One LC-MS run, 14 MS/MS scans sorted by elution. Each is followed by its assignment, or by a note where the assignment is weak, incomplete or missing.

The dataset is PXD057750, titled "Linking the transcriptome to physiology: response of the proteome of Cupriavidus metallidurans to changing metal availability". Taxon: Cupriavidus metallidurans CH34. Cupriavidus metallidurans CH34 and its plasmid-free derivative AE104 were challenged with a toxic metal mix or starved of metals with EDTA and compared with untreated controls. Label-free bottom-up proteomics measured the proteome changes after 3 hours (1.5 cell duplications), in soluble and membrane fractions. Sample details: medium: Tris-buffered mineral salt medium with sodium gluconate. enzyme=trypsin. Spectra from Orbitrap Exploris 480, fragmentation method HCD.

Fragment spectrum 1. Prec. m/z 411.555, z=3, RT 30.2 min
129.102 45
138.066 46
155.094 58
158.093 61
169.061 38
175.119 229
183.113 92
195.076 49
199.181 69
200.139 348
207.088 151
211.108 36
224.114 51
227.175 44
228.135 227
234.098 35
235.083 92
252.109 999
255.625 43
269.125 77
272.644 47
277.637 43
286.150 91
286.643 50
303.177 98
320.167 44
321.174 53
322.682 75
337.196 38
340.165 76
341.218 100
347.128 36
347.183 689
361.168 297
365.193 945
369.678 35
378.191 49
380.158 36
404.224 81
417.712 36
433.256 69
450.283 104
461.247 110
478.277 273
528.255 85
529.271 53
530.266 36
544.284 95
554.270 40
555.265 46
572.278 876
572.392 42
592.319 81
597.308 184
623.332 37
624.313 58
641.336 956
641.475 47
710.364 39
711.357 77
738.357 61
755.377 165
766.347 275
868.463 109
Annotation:
158.093  y1-NH3
175.119  y1
199.181  internal LL-CO
200.139  internal NL-CO
224.114  a2
227.175  internal LL
228.135  internal NL
234.098  b2-H2O
235.083  b2-NH3
252.109  b2
272.644  y5^2
286.150  y2-NH3
303.177  y2
321.174  y6^2
337.196  a3
341.218  internal NLL
347.183  b3-H2O
365.193  b3
369.678  y7-NH3^2
378.191  y7^2
404.224  y3
450.283  a4
461.247  y4
478.277  b4
544.284  y5
592.319  b5
624.313  y6-NH3
641.336  y6
738.357  y7-NH3
755.377  y7
868.463  y8
Putative IDs: {"HNLLNPT[Dehydrated]GTQR": "90%"}
Explained intensity: 66%
Backbone bonds with an ion: 9 of 10

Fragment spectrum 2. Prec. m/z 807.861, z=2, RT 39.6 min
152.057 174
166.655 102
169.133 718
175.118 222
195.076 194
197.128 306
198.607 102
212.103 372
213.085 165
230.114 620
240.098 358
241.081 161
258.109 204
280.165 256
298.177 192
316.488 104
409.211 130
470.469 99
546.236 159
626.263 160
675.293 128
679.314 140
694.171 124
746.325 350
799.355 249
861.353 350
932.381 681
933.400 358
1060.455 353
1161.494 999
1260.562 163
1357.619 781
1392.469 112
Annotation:
169.133  internal PV-CO
175.118  y1
197.128  internal PV
230.114  a2
240.098  b2-H2O
241.081  b2-NH3
258.109  b2
280.165  internal PVT-H2O
298.177  internal PVT
675.293  y5
679.314  y12^2
746.325  y6
799.355  precursor-NH3^2
861.353  y7
932.381  y8
1060.455  y9
1161.494  y10
1260.562  y11
1357.619  y12
Putative IDs: {"QEPVTQADAEHM[Dioxidation]AR": "85%"}
Explained intensity: 75%
Backbone bonds with an ion: 9 of 13

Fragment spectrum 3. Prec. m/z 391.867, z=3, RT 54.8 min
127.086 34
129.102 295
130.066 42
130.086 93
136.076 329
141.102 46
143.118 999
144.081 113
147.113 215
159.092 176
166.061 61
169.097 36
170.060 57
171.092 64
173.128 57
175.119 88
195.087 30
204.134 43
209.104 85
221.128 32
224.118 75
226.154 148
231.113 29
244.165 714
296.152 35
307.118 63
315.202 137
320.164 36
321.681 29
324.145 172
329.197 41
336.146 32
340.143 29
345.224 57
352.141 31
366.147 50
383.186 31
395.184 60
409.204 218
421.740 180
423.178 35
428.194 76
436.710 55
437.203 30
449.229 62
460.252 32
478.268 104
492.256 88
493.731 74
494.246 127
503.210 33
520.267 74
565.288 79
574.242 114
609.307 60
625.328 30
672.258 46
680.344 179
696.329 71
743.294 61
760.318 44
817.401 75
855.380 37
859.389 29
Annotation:
129.102  y1-H2O
130.086  y1-NH3
136.076  Imm-Y
141.102  internal AP-CO
143.118  a1
147.113  y1
159.092  Imm-W
169.097  internal AP
209.104  internal HA
226.154  y2-H2O
244.165  y2
296.152  internal WH-CO
315.202  y3
324.145  internal WH
329.197  a2
340.143  internal HAM
366.147  internal AMY
395.184  internal WHA
409.204  y7^2
460.252  y4-H2O
478.268  y4
493.731  y8-NH3^2
494.246  b3
503.210  internal HAMY
565.288  b4
609.307  y5
680.344  y6
696.329  b5
817.401  y7
859.389  b6
Putative IDs: {"[Carbamidomethyl]-IWHAMYAPK": "70%"}

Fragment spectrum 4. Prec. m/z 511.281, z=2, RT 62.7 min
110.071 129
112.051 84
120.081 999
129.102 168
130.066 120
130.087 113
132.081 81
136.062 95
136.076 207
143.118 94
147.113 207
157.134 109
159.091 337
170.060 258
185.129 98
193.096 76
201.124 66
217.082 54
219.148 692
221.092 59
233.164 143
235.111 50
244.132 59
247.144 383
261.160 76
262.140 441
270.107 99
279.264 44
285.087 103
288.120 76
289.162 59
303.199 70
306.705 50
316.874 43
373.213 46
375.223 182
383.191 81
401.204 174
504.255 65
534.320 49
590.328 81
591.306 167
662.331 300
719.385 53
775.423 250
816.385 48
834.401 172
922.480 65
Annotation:
120.081  Imm-F
129.102  y1-H2O
130.087  y1-NH3
147.113  y1
157.134  internal LA-CO
185.129  internal LA
217.082  internal SE
219.148  a2
233.164  internal FL-CO
247.144  b2
261.160  internal FL
262.140  y2
270.107  internal ASE-H2O
288.120  internal ASE
375.223  y3
401.204  internal LASE
591.306  y5
662.331  y6
775.423  y7
922.480  y8
Putative IDs: {"VFLASEIN[Deamidated]K": "98%"}
Explained intensity: 64%
Backbone bonds with an ion: 7 of 8

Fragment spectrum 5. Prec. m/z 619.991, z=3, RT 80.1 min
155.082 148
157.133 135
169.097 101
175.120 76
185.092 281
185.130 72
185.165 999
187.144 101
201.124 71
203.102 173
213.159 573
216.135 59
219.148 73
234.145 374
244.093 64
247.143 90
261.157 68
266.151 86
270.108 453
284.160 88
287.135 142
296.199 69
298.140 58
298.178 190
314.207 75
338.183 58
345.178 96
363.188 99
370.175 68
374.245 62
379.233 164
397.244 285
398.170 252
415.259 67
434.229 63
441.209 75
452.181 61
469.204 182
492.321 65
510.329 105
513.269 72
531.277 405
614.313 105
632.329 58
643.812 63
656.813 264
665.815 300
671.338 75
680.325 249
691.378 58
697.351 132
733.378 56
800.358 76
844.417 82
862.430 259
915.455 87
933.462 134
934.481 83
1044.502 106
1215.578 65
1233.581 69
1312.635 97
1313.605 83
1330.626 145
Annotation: no assignments
Putative IDs: unassigned

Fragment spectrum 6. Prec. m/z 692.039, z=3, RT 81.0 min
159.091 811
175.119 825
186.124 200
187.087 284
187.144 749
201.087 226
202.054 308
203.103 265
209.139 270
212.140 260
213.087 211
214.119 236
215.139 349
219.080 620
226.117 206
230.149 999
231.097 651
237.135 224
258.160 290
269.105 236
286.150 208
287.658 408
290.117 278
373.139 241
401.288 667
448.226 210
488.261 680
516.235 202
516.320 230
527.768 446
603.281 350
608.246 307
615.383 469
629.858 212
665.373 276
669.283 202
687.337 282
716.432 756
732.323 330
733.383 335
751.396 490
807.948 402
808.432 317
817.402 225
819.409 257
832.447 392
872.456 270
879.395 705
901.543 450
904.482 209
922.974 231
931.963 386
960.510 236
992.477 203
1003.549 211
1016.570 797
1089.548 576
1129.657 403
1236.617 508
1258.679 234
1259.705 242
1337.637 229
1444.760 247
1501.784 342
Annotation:
175.119  y1
212.140  b2-H2O
230.149  b2
401.288  y3
516.320  y4
615.383  y5
629.858  y10^2
665.373  y11^2
716.432  y6
751.396  y13^2
807.948  y14^2
872.456  y15^2
901.543  y7
922.974  y16^2
1016.570  y8
1129.657  y9
1444.760  y12
1501.784  y13
Putative IDs: {"TKTEIGDAEIDK[Carbamidomethyl]TVDILR": "90%"}
Explained intensity: 35%
Backbone bonds with an ion: 15 of 17

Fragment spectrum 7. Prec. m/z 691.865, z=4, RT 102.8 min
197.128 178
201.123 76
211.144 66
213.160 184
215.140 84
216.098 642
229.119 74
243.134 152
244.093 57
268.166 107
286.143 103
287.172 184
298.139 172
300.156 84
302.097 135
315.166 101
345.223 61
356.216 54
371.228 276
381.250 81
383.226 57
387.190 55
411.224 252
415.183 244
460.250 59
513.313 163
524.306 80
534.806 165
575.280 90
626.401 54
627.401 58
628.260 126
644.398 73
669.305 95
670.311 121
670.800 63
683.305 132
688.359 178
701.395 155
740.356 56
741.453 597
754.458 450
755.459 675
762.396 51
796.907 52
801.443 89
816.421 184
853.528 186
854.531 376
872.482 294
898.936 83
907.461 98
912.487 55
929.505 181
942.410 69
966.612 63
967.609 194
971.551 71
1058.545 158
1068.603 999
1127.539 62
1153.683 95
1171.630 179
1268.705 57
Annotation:
201.123  y2-NH3
286.143  b3
371.228  y7^2
644.398  y6
669.305  b6
741.453  y7
762.396  b14^2
796.907  b15-H2O^2
898.936  b17^2
942.410  b9
1127.539  b10
Putative IDs: {"DVAM[Oxidation]HVAAMK[Carbamidomethyl]PVSLSADQVPAELIAK": "35%"}

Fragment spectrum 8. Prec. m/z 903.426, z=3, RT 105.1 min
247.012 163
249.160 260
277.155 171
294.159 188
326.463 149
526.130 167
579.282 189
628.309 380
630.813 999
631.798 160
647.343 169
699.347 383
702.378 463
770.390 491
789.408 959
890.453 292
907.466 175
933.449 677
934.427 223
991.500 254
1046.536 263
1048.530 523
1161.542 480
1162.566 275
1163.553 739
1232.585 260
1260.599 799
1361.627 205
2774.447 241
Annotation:
249.160  a2
277.155  b2
579.282  y5
628.309  b5
630.813  y12^2
699.347  b6
770.390  b7
789.408  y7
890.453  y8
933.449  b8
991.500  y9
1046.536  b9
1048.530  y10
1161.542  b10
1163.553  y11
1232.585  b11
1260.599  y12
1361.627  b12
Putative IDs: {"YLVDHAAYIDAESPN[Deamidated]GTTPLMMAAR": "90%"}
Explained intensity: 78%
Backbone bonds with an ion: 16 of 24

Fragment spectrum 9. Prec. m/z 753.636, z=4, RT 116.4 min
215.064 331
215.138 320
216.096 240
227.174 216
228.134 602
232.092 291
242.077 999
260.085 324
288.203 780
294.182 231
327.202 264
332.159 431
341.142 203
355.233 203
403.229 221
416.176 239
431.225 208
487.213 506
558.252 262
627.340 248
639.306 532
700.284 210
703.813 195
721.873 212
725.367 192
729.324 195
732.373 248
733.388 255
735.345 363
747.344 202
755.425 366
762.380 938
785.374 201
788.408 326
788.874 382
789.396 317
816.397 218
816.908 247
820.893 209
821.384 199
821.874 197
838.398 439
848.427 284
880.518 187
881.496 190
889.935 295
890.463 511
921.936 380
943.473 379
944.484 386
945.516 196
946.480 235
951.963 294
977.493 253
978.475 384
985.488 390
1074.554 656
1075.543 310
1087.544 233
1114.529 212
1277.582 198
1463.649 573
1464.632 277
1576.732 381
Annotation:
227.174  b2
288.203  y2
355.233  b3
403.229  y3
747.344  y12^2
762.380  y6
820.893  y13^2
889.935  y15-CH4SO^2
890.463  y7
921.936  y15^2
943.473  b9
944.484  b9 isotope
946.480  y16-CH4SO^2
978.475  y16^2
1087.544  y9-CH4SO
Putative IDs: {"LIQSQSTNAILTTFNEVNM[Oxidation]KPVM[Dioxidation]DLR": "40%"}

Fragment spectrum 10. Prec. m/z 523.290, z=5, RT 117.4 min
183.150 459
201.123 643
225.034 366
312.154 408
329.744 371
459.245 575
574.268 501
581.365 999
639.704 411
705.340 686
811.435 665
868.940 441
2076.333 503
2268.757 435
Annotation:
312.154  internal PVD
459.245  y3
574.268  y4
581.365  b5
705.340  y11^2
811.435  y13^2
868.940  y14^2
Putative IDs: {"KIEPLVPVDLVVDH[Carbamidomethyl]SVQIDHFR": "35%"}

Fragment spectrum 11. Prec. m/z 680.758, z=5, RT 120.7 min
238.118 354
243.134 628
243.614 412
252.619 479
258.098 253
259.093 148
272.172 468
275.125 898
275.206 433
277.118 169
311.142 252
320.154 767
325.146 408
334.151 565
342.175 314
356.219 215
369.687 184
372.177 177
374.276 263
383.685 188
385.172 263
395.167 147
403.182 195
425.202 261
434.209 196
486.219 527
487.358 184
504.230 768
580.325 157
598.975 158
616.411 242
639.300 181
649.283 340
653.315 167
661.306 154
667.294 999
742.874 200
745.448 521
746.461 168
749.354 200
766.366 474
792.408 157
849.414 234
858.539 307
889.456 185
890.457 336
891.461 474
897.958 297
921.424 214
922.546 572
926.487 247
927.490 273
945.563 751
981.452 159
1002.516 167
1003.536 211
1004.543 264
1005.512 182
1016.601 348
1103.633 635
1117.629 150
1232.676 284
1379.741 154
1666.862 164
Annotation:
243.134  internal LE
243.614  b4-H2O^2
252.619  b4^2
259.093  internal EE
275.125  b2
275.206  y2
277.118  internal EF
325.146  b5-H2O^2
334.151  b5^2
342.175  internal NLN
372.177  internal LEE
374.276  y3
383.685  b6^2
385.172  b3-H2O
403.182  b3
425.202  b7-H2O^2
434.209  b7^2
486.219  b4-H2O
487.358  y4
504.230  b4
616.411  y5
639.300  a5
649.283  b5-H2O
667.294  b5
745.448  y6
766.366  b6
858.539  y7
926.487  y16^2
945.563  y8
981.452  b8
1016.601  y9
1103.633  y10
1232.676  y11
1379.741  y12
1666.862  y15
Putative IDs: {"HHQTYVTNLNNLIK[Carbamidomethyl]GTEFESASLEEIVKK": "75%"}

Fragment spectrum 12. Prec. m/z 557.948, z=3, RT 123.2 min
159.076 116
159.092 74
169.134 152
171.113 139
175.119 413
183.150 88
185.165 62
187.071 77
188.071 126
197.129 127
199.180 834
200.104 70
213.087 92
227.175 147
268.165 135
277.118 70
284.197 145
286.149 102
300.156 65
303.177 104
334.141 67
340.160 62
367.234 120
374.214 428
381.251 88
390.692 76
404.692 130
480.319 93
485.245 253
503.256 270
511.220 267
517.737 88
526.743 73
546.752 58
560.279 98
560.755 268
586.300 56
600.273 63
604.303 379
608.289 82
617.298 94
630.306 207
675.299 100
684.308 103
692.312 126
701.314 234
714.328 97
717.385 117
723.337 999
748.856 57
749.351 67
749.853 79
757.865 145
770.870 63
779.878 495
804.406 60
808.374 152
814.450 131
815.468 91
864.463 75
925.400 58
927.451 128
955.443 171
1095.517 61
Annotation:
159.076  internal GE-CO
171.113  internal LG
175.119  y1
187.071  internal GE
199.180  a2
200.104  internal AQ
227.175  b2
277.118  internal EF
284.197  b3
286.149  y2-NH3
300.156  internal LGE
303.177  y2
334.141  internal GEF
374.214  y3
485.245  y4-H2O
503.256  y4
586.300  y5-H2O
604.303  y5
630.306  y10^2
714.328  y12-H2O^2
717.385  y6
723.337  y12^2
770.870  y13-H2O^2
779.878  y13^2
864.463  y7
927.451  a8
955.443  b8
1095.517  y9-NH3
Putative IDs: {"ILGEFPEFLTEAQR + a sodium ion in place of a proton (+21.982 Da) (site open)": "90%"}

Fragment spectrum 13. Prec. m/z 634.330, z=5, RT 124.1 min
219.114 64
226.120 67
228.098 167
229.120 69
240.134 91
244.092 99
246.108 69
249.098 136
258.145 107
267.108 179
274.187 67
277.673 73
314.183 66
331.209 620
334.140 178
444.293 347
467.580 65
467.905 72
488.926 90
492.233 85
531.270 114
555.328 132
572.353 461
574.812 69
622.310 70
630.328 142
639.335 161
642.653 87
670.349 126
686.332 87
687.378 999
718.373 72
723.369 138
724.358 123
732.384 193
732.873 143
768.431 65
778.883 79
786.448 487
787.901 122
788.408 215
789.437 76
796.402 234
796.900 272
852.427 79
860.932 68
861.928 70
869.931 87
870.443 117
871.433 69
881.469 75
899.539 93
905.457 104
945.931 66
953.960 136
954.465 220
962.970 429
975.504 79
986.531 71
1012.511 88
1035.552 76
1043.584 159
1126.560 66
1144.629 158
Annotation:
219.114  internal FA
228.098  internal TGS-H2O
229.120  internal DL
240.134  internal VTG-H2O
244.092  internal DQ
246.108  internal TGS
249.098  b2-H2O
258.145  internal VTG
267.108  b2
274.187  y2
314.183  y3-NH3
331.209  y3
334.140  internal FAD
444.293  y4
531.270  b12^3
555.328  y5-NH3
572.353  y5
630.328  b10-H2O^2
639.335  b10^2
670.349  y6-NH3
687.378  y6
723.369  b11-H2O^2
768.431  y7-H2O
786.448  y7
796.402  b12^2
796.900  b12^2 isotope
860.932  b13-H2O^2
869.931  b13^2
899.539  y8
905.457  b14^2
953.960  b15-H2O^2
954.465  b15-NH3^2
962.970  b15^2
1012.511  b16^2
1035.552  b8
1043.584  y10
1144.629  y11
Putative IDs: {"EHK[Carbamidomethyl]DLNKLNQWQFADVTGSLVDQLGVR": "35%", "EHKDLNK[Carbamidomethyl]LNQWQFADVTGSLVDQLGVR": "35%"}

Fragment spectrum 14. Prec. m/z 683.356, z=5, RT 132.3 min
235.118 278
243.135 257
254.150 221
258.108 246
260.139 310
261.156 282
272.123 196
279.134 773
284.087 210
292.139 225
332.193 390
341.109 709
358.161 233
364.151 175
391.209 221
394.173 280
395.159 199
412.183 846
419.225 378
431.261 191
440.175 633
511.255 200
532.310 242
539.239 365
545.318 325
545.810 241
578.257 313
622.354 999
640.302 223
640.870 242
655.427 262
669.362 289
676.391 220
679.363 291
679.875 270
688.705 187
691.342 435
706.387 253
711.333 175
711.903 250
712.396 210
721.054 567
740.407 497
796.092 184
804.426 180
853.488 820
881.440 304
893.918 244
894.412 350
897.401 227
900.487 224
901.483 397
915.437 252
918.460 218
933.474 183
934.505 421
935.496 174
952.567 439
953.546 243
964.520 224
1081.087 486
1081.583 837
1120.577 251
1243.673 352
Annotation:
235.118  internal PH
243.135  internal IE
258.108  internal AAD
261.156  y3
284.087  b3
292.139  internal PGH
332.193  y4
341.109  b4
358.161  internal DIE
391.209  internal PGHV
412.183  a5
419.225  y5
440.175  b5
511.255  a6
532.310  y6
539.239  b6
545.318  y11^2
578.257  internal PHDVE
622.354  y13^2
640.302  b7
669.362  y7
679.363  y14^2
688.705  y20^3
691.342  internal PHDVEI
711.333  b8
721.054  y21^3
740.407  y8
853.488  y9
897.401  b10
901.483  y26^3
915.437  b18^2
952.567  y10
1081.087  y21^2
1081.583  y21^2 isotope
1243.673  y13
Putative IDs: {"D[Dehydrated]GEGVVTAADIELPHDVEIINPGHVIAHLSAGGK": "55%", "DGE[Dehydrated]GVVTAADIELPHDVEIINPGHVIAHLSAGGK": "30%"}